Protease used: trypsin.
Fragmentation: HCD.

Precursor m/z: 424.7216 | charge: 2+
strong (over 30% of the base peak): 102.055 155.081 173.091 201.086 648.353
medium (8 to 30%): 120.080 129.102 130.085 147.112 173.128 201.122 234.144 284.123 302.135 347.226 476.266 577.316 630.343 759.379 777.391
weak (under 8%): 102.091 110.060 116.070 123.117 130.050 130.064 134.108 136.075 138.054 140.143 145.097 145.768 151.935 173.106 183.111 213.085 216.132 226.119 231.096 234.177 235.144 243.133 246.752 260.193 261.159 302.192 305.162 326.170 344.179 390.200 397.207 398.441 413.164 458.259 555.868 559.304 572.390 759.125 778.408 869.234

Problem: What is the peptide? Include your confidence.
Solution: AEATELSK
Est. probability: 0.99

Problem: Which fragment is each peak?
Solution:
y1 +K 147.112
y2 +S 234.144
y3 +L 347.226
y4 +E 476.266
y5 +T 577.316
y6 +A 648.353
y7 +E 777.391
b2 +AE 201.086
y1-H2O 129.102
y1-NH3 130.085
y2-H2O 216.132
y4-H2O 458.259
y5-H2O 559.304
y6-H2O 630.343
y7-H2O 759.379
a2 173.091
int LS-CO 173.128
int LS-H2O 183.111
int LS 201.122
int TE-H2O 213.085
int TE 231.096
int EL 243.133
int EAT-H2O 284.123
int EAT 302.135
int TEL-H2O 326.170
int TEL 344.179
imm(E) 102.055
y2+i 235.144

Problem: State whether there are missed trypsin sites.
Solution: Count: 0.

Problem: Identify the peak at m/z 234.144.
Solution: What appears at m/z 234.144 is y2, namely the last 2 residues (SK), charge 1+.

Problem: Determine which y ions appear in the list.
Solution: y1, y2, y3, y4, y5, y6 and y7.

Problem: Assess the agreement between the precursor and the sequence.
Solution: Theory gives m/z 424.7216; the error is then -0.1 ppm.